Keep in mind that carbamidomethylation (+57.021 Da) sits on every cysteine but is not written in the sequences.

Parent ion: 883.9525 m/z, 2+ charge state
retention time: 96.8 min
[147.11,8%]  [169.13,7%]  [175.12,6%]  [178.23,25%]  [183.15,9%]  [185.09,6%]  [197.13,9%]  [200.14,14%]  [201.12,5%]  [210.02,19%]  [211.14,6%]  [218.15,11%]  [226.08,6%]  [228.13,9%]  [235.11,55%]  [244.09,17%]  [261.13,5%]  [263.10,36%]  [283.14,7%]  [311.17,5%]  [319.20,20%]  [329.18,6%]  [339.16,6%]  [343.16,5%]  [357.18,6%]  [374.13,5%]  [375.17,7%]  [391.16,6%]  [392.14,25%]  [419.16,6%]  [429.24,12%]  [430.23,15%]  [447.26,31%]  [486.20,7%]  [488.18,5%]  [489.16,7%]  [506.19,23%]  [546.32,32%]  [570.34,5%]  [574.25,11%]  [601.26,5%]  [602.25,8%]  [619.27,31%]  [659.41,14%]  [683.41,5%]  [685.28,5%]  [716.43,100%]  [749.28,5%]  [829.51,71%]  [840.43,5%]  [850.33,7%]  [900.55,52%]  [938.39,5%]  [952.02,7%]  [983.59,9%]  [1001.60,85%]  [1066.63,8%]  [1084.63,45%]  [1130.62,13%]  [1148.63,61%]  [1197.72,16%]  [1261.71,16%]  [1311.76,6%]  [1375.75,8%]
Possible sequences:
1) DFENLM[Oxidation]TALGLVQTAK 99%
Modified residues: oxidation on M6; Monoisotopic mass: 1765.8920 Da; Error: -0.9 ppm
Fragment matches:
[147.11,8%] [y1]  [169.13,7%] [n/a]  [175.12,6%] [n/a]  [178.23,25%] [n/a]  [183.15,9%] [n/a]  [185.09,6%] [n/a]  [197.13,9%] [n/a]  [200.14,14%] [y2-18]  [201.12,5%] [y2-17]  [210.02,19%] [n/a]  [211.14,6%] [n/a]  [218.15,11%] [y2]  [226.08,6%] [EN-18 internal]  [228.13,9%] [NL internal]  [235.11,55%] [a2]  [244.09,17%] [EN internal]  [261.13,5%] [LM[Oxidation] internal]  [263.10,36%] [b2]  [283.14,7%] [n/a]  [311.17,5%] [VQT-18 internal]  [319.20,20%] [y3]  [329.18,6%] [VQT internal]  [339.16,6%] [ENL-18 internal]  [343.16,5%] [n/a]  [357.18,6%] [ENL internal]  [374.13,5%] [b3-18]  [375.17,7%] [NLM[Oxidation] internal]  [391.16,6%] [FEN internal]  [392.14,25%] [b3]  [419.16,6%] [n/a]  [429.24,12%] [y4-18]  [430.23,15%] [y4-17]  [447.26,31%] [y4]  [486.20,7%] [n/a]  [488.18,5%] [b4-18]  [489.16,7%] [b4-17]  [506.19,23%] [b4]  [546.32,32%] [y5]  [570.34,5%] [n/a]  [574.25,11%] [n/a]  [601.26,5%] [b5-18]  [602.25,8%] [b5-17]  [619.27,31%] [b5]  [659.41,14%] [y6]  [683.41,5%] [n/a]  [685.28,5%] [n/a]  [716.43,100%] [y7]  [749.28,5%] [b6-17]  [829.51,71%] [y8]  [840.43,5%] [n/a]  [850.33,7%] [b7-17]  [900.55,52%] [y9]  [938.39,5%] [b8]  [952.02,7%] [n/a]  [983.59,9%] [y10-18]  [1001.60,85%] [y10]  [1066.63,8%] [n/a]  [1084.63,45%] [y11-64]  [1130.62,13%] [y11-18]  [1148.63,61%] [y11]  [1197.72,16%] [y12-64]  [1261.71,16%] [y12]  [1311.76,6%] [y13-64]  [1375.75,8%] [y13]

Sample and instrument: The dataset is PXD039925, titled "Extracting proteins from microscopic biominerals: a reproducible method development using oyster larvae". Material from Magallana hongkongensis was analysed. Recorded for this sample: material: larval shell; time: larva. Peptides were generated by digestion with trypsin. Instrument = Orbitrap Fusion Lumos; fragmentation = HCD.